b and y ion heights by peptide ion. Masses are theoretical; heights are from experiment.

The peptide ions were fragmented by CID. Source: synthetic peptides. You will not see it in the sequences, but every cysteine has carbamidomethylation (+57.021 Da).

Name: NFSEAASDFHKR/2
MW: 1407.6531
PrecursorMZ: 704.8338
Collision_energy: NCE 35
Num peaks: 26
262.119 272 b2
303.214 125 y2
349.151 65 b3
395.204 6 y6^2+
430.722 28 y7^2+
440.273 201 y3
466.241 162 y8^2+
478.193 59 b4
530.762 201 y9^2+
549.230 115 b5
574.278 916 y10^2+
587.341 917 y4
617.778 13 b11^2+
620.267 148 b6
647.812 229 y11^2+
707.299 1 b7
789.400 920 y6
822.326 146 b8
860.437 999 y7
931.474 995 y8
969.395 50 b9
1060.517 436 y9
1106.454 123 b10
1147.549 661 y10
1234.549 306 b11
1294.617 2 y11

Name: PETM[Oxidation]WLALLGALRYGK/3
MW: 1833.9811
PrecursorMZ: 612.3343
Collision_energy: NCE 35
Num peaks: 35
204.134 20 y2
227.103 139 b2
262.153 20 y4^2+
318.695 23 y5^2+
328.150 62 b3
354.214 45 y6^2+
367.198 78 y3
382.724 186 y7^2+
439.266 223 y8^2+
475.186 75 b4
495.808 150 y9^2+
523.299 188 y4
531.327 240 y10^2+
587.869 360 y11^2+
636.383 185 y5
661.265 129 b5
680.909 381 y12^2+
707.420 191 y6
734.903 120 b13^2+
754.426 165 y13^2+
764.441 999 y7
774.349 215 b6
804.950 599 y14^2+
816.434 120 b14^2+
845.386 462 b7
869.471 359 y15^2+
877.525 270 y8
958.470 272 b8
990.609 48 y9
1061.647 41 y10
1071.554 28 b9
1128.576 13 b10
1174.731 2 y11
1199.613 11 b11
1360.810 4 y12

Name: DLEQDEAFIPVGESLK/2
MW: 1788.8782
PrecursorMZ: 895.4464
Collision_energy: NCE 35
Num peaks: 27
347.229 13 y3
358.161 7 b3
476.271 13 y4
486.219 21 b4
495.287 1 y9^2+
533.293 66 y5
595.327 4 y11^2+
601.246 35 b5
632.361 13 y6
716.870 7 y13^2+
729.414 999 y7
730.289 725 b6
781.391 9 y14^2+
801.326 93 b7
837.933 12 y15^2+
842.498 258 y8
948.395 151 b8
989.567 156 y9
1060.604 79 y10
1061.479 455 b9
1158.531 19 b10
1189.646 32 y11
1257.600 50 b11
1304.673 27 y12
1314.621 2 b12
1432.732 5 y13
1561.774 1 y14

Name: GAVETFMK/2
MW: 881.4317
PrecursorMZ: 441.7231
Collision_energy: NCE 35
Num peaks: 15
129.066 31 b2
147.113 43 y1
228.134 158 b3
278.153 45 y2
328.160 3 y5^2+
357.177 86 b4
377.694 999 y6^2+
413.212 24 y7^2+
425.222 60 y3
458.225 33 b5
526.269 188 y4
605.293 31 b6
655.312 602 y5
736.333 137 b7
754.380 436 y6

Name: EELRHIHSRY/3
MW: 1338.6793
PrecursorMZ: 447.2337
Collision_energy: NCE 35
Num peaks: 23
182.081 23 y1
213.111 29 y3^2+
259.092 44 b2
264.642 5 b4^2+
281.640 781 y4^2+
333.172 94 b5^2+
338.182 641 y2
372.177 15 b3
389.714 243 b6^2+
406.712 144 y6^2+
425.214 510 y3
458.243 67 b7^2+
484.762 157 y7^2+
501.759 31 b8^2+
528.278 38 b4
541.304 821 y8^2+
562.273 999 y4
579.810 78 b9^2+
605.826 94 y9^2+
665.337 387 b5
675.357 50 y5
778.421 188 b6
812.416 9 y6

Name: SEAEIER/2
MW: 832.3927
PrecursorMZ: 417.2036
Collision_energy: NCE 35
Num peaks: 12
175.119 72 y1
217.082 426 b2
273.648 3 y4^2+
288.119 99 b3
304.162 61 y2
309.166 15 y5^2+
373.688 10 y6^2+
530.246 27 b5
546.288 164 y4
617.325 999 y5
659.288 18 b6
746.368 5 y6